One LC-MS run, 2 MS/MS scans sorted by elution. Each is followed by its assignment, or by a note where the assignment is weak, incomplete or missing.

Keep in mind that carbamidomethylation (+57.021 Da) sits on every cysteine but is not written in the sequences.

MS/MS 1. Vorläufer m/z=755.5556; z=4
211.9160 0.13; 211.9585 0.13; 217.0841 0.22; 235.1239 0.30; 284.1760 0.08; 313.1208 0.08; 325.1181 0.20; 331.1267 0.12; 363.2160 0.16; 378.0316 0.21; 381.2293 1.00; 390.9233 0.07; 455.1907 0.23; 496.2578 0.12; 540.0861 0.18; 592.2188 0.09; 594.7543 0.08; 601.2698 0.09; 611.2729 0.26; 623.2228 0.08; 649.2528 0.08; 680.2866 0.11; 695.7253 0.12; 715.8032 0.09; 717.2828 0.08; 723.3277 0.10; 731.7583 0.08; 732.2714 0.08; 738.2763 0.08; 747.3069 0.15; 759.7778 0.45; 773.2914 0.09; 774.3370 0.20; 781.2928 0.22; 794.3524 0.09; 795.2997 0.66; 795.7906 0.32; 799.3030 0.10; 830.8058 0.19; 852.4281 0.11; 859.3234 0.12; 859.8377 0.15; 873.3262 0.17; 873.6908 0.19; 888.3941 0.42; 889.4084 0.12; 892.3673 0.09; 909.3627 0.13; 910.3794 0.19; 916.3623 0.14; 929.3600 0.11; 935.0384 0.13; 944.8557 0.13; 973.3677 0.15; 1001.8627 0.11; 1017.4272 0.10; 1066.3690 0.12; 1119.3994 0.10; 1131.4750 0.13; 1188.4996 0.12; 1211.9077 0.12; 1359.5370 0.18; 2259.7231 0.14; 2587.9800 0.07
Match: TDNAGDQHGGGGGGGGGAGAAGGGGGGENYDDPHK + a calcium ion in place of two protons (+37.947 Da) (site open) (90%)
Source protein: Heterogeneous nuclear ribonucleoprotein L (HNRNPL, P14866)
Protein's organism: Homo sapiens
Interpreted peaks: b2 (217.0841); y2 (284.1760); b3-H2O (313.1208); b3 (331.1267); y3-H2O (363.2160); y3 (381.2293); y4 (496.2578); y11^2+ (594.7543); y5 (611.2729); y14^2+ (680.2866); b17^2+ (695.7253); y15^2+ (715.8032); b19^2+ (759.7778); y6 (774.3370); b20^2+ (795.2997); b21^2+ (830.8058); b22^2+ (859.3234); y31^3+ (873.3262); y7 (888.3941); y21-NH3^2+ (892.3673); y33^3+ (935.0384); b25^2+ (944.8557); b26^2+ (973.3677); b27^2+ (1001.8627); y8 (1017.4272); b28^2+ (1066.3690); y10 (1131.4750); y11 (1188.4996); y14 (1359.5370)

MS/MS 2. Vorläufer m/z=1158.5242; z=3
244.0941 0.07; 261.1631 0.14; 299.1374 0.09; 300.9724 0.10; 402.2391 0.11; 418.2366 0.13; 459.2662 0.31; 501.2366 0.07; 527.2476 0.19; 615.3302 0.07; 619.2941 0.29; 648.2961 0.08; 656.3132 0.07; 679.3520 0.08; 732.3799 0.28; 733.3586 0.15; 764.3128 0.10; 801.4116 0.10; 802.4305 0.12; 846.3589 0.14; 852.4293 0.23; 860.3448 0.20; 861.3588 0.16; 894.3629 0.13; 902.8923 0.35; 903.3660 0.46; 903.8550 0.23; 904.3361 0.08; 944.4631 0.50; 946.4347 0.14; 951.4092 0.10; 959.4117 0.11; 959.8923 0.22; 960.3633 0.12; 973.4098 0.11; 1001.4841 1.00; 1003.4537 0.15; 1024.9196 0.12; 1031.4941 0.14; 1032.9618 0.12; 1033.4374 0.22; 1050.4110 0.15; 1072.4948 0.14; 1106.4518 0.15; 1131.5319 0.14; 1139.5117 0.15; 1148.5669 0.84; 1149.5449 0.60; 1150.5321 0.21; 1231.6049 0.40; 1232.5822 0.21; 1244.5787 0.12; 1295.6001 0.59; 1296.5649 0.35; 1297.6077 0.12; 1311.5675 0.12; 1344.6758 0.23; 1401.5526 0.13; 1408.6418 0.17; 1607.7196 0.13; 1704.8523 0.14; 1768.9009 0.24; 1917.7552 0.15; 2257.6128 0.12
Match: LFPN[+0.9840]SLDQTDMHGDSEYNIM[+15.9949]FGPDICGPGTK (35%); alternatively LFPNSLDQTDMHGDSEYN[+0.9840]IM[+15.9949]FGPDICGPGTK (25%); alternatively LFPNSLDQTDMHGDSEYNIM[+15.9949]FGPDICGPGTK with an M+1 precursor (20%); alternatively something unlisted (20%)
Interpreted peaks, assuming the first: b2 (261.1631); y4 (402.2391); y5 (459.2662); y6 (619.2941); y12^2+ (648.2961); y7 (732.3799); y9 (944.4631); y10 (1001.4841); b18-NH3^2+ (1024.9196); b18^2+ (1033.4374); y11-NH3 (1131.5319); y12 (1295.6001); y13-CH4SO (1344.6758)

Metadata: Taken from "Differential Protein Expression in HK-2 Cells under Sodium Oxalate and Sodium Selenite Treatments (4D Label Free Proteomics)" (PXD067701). The sample was prepared from Homo sapiens. The sample: strain: HK-2; material: cells; treatment: sodium oxalate. Proteins were cut into peptides with trypsin. The fragmentation method was HCD, and the measurements were made on Q Exactive.